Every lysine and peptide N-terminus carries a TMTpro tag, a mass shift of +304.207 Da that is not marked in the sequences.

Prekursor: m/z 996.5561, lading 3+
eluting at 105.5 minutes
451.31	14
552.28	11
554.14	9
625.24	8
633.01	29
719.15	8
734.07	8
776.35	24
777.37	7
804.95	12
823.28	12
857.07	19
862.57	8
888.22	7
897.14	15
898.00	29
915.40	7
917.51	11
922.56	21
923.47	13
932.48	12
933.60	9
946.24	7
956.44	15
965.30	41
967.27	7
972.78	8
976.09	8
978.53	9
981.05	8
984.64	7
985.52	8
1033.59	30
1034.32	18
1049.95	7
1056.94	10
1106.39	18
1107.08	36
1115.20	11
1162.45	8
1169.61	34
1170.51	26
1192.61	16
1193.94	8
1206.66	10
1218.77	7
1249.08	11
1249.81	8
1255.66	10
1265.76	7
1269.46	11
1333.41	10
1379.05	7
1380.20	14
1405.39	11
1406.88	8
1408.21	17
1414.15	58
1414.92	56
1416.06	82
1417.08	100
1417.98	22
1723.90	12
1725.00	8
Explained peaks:
- 451.31: y1 +K
- 552.28: y2 +T
- 922.56: y6
- 633.01: y9++ +RAD
- 734.07: y11++ +SD
- 857.07: y13++ +VF
- 1056.94: y17++
- 1107.08: y18++ +V
- 1192.61: y20++ +GD
- 1249.08: y21++ +L
- 776.35: b5
- 932.48: b7 +VG
- 804.95: b13++
- 1723.90: b14 +D
- 862.57: b14++
- 976.09: b16++ +RA
- 1033.59: b17++ +D
- 1162.45: b20++ +LSG
- 1218.77: b21++ +I
- 1269.46: b22++ +T
- 777.37: b5 isotope
- 923.47: y6 isotope
- 933.60: b7 isotope
- 1725.00: b14 isotope
Match: SVLGDVGITEVFSDRADLSGITK
Probability correct: 99%
Also possible: none in contention
Precursor error: -0.2 ppm
Backbone bonds with an ion: 14 of 22
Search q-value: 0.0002
Protein's organism: Bos taurus
Measured neutral mass: 2986.646 Da

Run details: Taxonomy: Mus musculus. The sample: strain: E14 embryonic stem cells, DPY30-mAID; material: cells; extract: immunoprecipitate; mixed conditions: vehicle (DMSO) 0 h and auxin 8 h; anti-RNA polymerase II and IgG control pull-downs. Digestion of the proteins employed trypsin. Setup: Orbitrap Fusion Lumos, CID. MS2 resolution: low (0.5 m/z tolerance).